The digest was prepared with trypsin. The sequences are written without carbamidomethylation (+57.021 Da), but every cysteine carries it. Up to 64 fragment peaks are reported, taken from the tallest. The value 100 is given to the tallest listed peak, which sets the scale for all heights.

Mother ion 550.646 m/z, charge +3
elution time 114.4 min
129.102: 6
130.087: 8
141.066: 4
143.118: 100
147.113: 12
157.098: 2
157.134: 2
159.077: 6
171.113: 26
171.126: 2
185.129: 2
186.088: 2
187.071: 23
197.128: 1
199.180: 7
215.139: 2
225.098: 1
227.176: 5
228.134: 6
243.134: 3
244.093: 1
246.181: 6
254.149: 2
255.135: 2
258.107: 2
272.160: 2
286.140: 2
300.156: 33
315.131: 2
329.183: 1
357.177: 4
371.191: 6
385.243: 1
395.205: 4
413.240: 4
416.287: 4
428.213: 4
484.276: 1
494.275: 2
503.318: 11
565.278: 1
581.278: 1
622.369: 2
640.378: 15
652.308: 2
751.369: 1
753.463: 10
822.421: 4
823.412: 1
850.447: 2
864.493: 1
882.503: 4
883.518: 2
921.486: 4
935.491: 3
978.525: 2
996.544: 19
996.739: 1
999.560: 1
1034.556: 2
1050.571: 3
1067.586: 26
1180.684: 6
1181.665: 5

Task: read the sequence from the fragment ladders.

Taking the precursor at m/z 550.646 with its charge of 3+, we get a neutral mass of 1648.916 Da.

y-ion series, C-terminus onward, starting at 19.018 (water plus a proton):
y1 147.113: +128.095 = K
y2 246.181: +99.068 = V
y4 416.287: +170.106 = maybe A + V, or G + L/I; order not shown
y5 503.318: +87.031 = S
y6 640.378: +137.060 = H
y7 753.463: +113.085 = L/I
y8 882.503: +129.040 = E
y9 996.544: +114.041 = N
y10 1067.586: +71.042 = A
From the final y ion to the full peptide (MH+): 582.34 = residues left unassigned

We read the b series from the N-terminus, starting from a proton (1.007):
b2 171.113: +170.106 = maybe A + V, or G + L/I; order not shown
b3 228.134: +57.021 = G
b4 357.177: +129.043 = E

From b 357.177, y 1067.586 and the neutral mass: 226.17 = perhaps L/I + L/I

From these steps alone: (170.106 Da)GE(226.17 Da)ANELHS(170.106 Da)VK. Mass does not tell L from I, so L stands for either.

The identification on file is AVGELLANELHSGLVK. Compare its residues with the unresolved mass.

170.106 = AV (calculated 170.106)
226.17 = LL (calculated 226.168)
170.106 = GL (calculated 170.106)
Its calculated mass is 1648.915 Da, and the precursor gives 1648.916.

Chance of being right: 0.99
Assigned peaks: 143.118 (a2); 300.156 (int. GEL); 1067.586 (y10); 171.113 (b2); 187.071 (int. GE); 996.544 (y9); 640.378 (y6); 147.113 (y1); 503.318 (y5); 753.463 (y7); 130.087 (y1-NH3); 199.180 (int. LL-CO); 159.077 (int. GE-CO); 246.181 (y2); 129.102 (y1-H2O); 228.134 (b3); 227.176 (int. LL); 882.503 (y8); 395.205 (int. LHSG); 413.240 (int. GELL); 416.287 (y4); 357.177 (b4); 428.213 (int. LANE); 243.134 (int. EL); 315.131 (int. ANE); 157.134 (int. LA-CO); 215.139 (int. EL-CO); 286.140 (int. VGE); 157.098 (int. VG); 622.369 (y6-H2O); 185.129 (int. LA); 186.088 (int. AN); 329.183 (a4); 225.098 (int. HS); 244.093 (int. NE); 864.493 (y8-H2O)